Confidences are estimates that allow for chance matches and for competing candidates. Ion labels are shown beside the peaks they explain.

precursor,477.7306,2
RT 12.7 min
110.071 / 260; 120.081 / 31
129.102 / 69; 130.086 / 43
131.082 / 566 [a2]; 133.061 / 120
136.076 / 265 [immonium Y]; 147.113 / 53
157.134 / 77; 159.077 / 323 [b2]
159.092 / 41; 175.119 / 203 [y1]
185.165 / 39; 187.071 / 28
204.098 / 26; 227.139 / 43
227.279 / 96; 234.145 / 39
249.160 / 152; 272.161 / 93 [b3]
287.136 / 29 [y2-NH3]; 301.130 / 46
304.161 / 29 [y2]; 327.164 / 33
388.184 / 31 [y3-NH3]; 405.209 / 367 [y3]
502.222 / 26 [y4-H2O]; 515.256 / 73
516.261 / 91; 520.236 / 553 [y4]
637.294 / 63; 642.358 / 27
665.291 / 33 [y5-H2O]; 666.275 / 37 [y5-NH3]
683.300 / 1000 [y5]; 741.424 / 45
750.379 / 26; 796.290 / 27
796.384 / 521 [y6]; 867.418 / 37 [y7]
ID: SALYDTER (99%)
Elemental formula: C40H63N11O16
Calculated monoisotopic mass: 953.4454 Da
Error: +1.3 ppm
Cleavages seen: 7 of 7
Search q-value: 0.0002
Observed mass: 953.447 Da
Peptide ends: one end was not made by the enzyme
Residues whose order the peaks leave open: none

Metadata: Digestion was done with trypsin. For these spectra the fragmentation method was HCD.